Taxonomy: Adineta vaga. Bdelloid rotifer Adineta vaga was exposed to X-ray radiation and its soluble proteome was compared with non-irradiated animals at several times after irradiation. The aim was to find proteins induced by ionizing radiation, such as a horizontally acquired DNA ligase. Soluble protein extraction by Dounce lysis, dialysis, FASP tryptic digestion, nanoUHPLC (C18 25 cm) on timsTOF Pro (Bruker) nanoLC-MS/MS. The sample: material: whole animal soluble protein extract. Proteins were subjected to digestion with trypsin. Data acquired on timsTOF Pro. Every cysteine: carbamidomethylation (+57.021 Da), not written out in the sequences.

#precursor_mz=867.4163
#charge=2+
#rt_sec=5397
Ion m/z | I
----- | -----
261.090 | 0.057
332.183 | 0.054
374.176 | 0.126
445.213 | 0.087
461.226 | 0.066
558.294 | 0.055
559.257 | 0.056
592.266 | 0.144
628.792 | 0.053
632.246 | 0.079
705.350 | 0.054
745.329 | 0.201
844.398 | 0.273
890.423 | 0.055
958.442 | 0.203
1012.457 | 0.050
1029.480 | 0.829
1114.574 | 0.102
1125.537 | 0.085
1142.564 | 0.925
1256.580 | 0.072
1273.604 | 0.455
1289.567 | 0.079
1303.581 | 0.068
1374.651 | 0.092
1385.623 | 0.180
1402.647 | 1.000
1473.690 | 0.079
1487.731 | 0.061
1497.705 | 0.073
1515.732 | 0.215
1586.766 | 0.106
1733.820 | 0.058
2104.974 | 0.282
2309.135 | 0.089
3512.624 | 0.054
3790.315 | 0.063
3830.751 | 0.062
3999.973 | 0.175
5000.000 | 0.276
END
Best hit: KCNNDIVNAIMELAE
Confidence: secure
PTMs: only the fixed ones | Error: +3.3 ppm | Intensity explained: 80% | Stretches of unproven order: K1-D5
Fragment matches:
261.09	internal ME
332.18	y_3
374.18	internal IME
445.21	internal AIME
461.23	y_4
592.27	y_5
628.79	b_11-NH3 2+
632.25	b_5
705.35	y_6
745.33	b_6
844.40	b_7
890.42	y_8
958.44	b_8
1012.46	b_9-NH3
1029.48	b_9
1114.57	a_10
1125.54	b_10-NH3
1142.56	b_10
1256.58	b_11-NH3
1273.60	b_11
1374.65	a_12
1385.62	b_12-NH3
1402.65	b_12
1487.73	a_13
1515.73	b_13
1586.77	b_14
1733.82	prec